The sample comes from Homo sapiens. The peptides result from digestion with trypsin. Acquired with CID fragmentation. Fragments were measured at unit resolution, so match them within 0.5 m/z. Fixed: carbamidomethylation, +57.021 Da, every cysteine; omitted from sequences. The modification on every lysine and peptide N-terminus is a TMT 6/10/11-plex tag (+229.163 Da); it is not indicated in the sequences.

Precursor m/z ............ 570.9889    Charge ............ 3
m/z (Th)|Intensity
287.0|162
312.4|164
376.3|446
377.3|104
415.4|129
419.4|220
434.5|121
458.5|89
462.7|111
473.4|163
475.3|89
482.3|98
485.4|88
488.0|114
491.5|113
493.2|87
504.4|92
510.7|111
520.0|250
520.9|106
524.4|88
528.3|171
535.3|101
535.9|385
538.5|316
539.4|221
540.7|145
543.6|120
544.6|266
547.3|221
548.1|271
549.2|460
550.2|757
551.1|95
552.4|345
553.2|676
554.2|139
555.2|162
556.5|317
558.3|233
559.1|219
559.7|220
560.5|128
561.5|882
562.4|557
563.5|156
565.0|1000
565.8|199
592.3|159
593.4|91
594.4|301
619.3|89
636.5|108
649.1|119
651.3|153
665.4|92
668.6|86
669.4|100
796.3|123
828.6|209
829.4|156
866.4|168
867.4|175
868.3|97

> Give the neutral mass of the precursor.
1709.945 Da; that is (m/z − 1.00728) times 3.

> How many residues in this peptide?
Residues: 13.

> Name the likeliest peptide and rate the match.
1. ANHLGDSGGTPVK (prob. 99%)

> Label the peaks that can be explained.
  376.3 y1
  377.3 y1 isotope
  415.4 b2
  419.4 b6++
  462.7 b7++
  475.3 y2
  491.5 b8++
  520.0 b9++
  552.4 b3
  565.0 prec-H2O+++
  649.1 y11++
  665.4 b4
  668.6 b12++

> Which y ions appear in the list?
y1, y2 and y11.

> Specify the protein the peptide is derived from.
TBC1 domain family member 1 (TBC1D1, Q86TI0), residues 643 to 655.